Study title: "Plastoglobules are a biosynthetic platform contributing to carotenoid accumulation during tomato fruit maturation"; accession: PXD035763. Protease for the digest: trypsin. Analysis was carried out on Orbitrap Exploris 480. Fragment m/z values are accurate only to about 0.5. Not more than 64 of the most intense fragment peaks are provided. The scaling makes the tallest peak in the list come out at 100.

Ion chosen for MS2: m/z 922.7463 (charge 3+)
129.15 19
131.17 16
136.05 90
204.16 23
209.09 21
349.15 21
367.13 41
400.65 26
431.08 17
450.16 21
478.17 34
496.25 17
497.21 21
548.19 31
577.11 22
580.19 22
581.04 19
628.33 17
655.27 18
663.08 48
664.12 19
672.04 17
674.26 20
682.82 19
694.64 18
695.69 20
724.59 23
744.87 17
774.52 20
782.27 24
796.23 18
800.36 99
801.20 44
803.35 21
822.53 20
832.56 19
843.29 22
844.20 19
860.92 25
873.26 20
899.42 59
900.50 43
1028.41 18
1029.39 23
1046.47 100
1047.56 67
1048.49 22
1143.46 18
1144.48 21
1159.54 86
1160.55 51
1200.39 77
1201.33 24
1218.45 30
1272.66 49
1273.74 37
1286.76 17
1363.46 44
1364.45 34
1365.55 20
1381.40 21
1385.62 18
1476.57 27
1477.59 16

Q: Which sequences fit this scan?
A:
  QPGTEC(+57.02)EEDDGYLILFVHDENTGK 99%

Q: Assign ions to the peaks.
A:
m/z 129.15: y1-H2O+
m/z 136.05: Imm-Y
m/z 204.16: y2+
m/z 209.09: b2-NH3+
m/z 367.13: b4-NH3+
m/z 400.65: y7++
m/z 450.16: y8++
m/z 496.25: b5-NH3+
m/z 548.19: y5+
m/z 580.19: y10++
m/z 655.27: b6-H2O+
m/z 782.27: y7-H2O+
m/z 800.36: y7+
m/z 801.20: y7+ iso1
m/z 803.35: y14++
m/z 860.92: y15++ or b15++
m/z 899.42: y8+
m/z 900.50: y8+ iso1
m/z 1028.41: b9-H2O+ or y9-H2O+
m/z 1029.39: b9-NH3+ or y9-NH3+
m/z 1046.47: y9+
m/z 1143.46: b10-H2O+
m/z 1159.54: y10+
m/z 1160.55: y10+ iso1
m/z 1200.39: b11-H2O+
m/z 1201.33: b11-H2O+ iso1
m/z 1218.45: b11+
m/z 1272.66: y11+
m/z 1273.74: y11+ iso1
m/z 1363.46: b12-H2O+
m/z 1364.45: b12-H2O+ iso1
m/z 1381.40: b12+
m/z 1385.62: y12+
m/z 1476.57: b13-H2O+
m/z 1477.59: b13-H2O+ iso1